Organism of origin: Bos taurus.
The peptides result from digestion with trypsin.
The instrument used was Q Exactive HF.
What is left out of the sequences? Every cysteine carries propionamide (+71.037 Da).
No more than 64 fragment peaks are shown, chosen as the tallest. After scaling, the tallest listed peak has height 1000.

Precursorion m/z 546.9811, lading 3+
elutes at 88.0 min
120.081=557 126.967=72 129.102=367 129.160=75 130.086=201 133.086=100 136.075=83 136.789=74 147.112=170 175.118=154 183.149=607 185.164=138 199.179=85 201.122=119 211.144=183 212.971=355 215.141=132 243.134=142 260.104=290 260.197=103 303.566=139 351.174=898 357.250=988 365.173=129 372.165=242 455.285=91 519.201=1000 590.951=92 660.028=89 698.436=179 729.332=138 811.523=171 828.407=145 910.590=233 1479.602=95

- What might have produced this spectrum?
  HSFM[+15.9949]PIVLELVPLK (secure)

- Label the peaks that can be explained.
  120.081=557[immonium F] 126.967=72[n/a] 129.102=367[y1-H2O] 129.160=75[n/a] 130.086=201[y1-NH3] 133.086=100[n/a] 136.075=83[n/a] 136.789=74[n/a] 147.112=170[y1] 175.118=154[n/a] 183.149=607[internal PI-CO] 185.164=138[n/a] 199.179=85[n/a] 201.122=119[n/a] 211.144=183[internal PI] 212.971=355[n/a] 215.141=132[n/a] 243.134=142[internal LE] 260.104=290[b4 2+] 260.197=103[y2] 303.566=139[n/a] 351.174=898[n/a] 357.250=988[y3] 365.173=129[b6 2+] 372.165=242[b3] 455.285=91[internal IVLE] 519.201=1000[b4] 590.951=92[n/a] 660.028=89[n/a] 698.436=179[y6] 729.332=138[b6] 811.523=171[y7] 828.407=145[b7] 910.590=233[y8] 1479.602=95[n/a]

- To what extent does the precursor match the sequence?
  Taking 546.9811 as the calculated m/z, the error equals 0.0 ppm.

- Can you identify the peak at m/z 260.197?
  m/z 260.197 corresponds to y2, i.e. the last 2 residues (LK), charge 1+.

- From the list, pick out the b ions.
  b3, b4, b6 and b7.

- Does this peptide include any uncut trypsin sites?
  No missed cleavages.